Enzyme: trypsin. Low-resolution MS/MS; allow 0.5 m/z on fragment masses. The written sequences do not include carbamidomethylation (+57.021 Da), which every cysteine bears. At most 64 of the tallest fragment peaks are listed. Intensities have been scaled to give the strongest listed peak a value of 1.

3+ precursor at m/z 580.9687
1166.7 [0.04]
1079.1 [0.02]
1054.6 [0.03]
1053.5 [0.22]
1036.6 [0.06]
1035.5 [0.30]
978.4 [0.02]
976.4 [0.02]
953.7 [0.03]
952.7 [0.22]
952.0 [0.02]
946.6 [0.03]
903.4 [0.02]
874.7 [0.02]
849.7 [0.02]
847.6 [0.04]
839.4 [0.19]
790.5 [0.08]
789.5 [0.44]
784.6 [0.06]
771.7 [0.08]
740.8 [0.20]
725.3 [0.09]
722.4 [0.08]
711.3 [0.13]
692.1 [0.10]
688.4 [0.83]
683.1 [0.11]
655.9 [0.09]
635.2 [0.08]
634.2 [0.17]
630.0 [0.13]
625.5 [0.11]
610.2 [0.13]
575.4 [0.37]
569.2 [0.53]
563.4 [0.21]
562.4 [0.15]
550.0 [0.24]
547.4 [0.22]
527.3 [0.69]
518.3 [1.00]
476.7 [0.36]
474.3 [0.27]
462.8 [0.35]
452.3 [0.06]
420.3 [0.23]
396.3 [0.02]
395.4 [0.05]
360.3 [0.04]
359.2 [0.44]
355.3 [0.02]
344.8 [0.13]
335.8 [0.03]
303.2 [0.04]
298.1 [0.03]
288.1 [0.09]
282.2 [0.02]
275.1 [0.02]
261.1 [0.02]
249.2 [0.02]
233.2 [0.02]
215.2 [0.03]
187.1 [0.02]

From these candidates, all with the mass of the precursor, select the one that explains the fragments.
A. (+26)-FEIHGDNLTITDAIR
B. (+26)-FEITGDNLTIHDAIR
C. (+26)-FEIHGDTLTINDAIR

Answer: A

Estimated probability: 85%
Peak annotations: 275.1 a2; 288.1 y2 or y5(2+); 303.2 b2; 344.8 y6(2+); 359.2 y3; 360.3 y3 iso1; 395.4 y7(2+); 420.3 b7(2+); 474.3 y4; 476.7 b8(2+); 518.3 b9-H2O(2+); 527.3 b9(2+); 575.4 y5; 610.2 b5; 625.5 b11-H2O(2+); 634.2 b11(2+); 683.1 b12-H2O(2+); 688.4 y6; 692.1 b12(2+); 725.3 b6; 784.6 y14(2+); 789.5 y7; 790.5 y7 iso1; 839.4 b7; 1035.5 b9-H2O; 1036.6 b9-H2O iso1; 1053.5 b9; 1054.6 b9 iso1; 1166.7 b10